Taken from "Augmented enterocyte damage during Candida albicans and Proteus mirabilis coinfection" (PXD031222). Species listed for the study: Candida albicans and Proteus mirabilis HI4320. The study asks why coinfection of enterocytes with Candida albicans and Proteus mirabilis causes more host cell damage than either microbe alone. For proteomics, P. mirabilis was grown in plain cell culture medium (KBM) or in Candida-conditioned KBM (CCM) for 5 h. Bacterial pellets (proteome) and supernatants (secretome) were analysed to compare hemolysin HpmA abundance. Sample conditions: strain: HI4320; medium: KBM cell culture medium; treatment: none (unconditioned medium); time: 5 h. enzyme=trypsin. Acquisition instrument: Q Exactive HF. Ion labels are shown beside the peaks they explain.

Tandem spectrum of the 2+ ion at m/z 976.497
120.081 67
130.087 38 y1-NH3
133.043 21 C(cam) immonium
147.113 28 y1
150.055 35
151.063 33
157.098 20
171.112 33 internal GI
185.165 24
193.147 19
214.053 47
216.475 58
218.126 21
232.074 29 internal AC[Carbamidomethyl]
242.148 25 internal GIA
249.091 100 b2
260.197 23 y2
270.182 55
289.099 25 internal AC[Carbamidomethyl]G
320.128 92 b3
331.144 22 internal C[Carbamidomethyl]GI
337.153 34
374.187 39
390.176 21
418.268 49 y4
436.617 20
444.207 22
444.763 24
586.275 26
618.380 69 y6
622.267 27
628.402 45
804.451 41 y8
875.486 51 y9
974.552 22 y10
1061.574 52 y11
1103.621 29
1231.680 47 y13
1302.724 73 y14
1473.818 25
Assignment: TM[Oxidation]AC[Carbamidomethyl]GIAGLSVAADSLSAIK (confidence 99%)
Modified residues: oxidation on M2 and carbamidomethylation on C4; Calculated monoisotopic mass: 1950.9754 Da; Bond coverage: 12 of 19; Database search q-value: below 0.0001; Source protein: Formate acetyltransferase (pflB, B4EV98); Position in protein: 522-541; Observed mass: 1950.979 Da; Order not shown by the fragments: T1-M2, C4-I6, G8-L9, A13-D14, S15-L16, S17-A18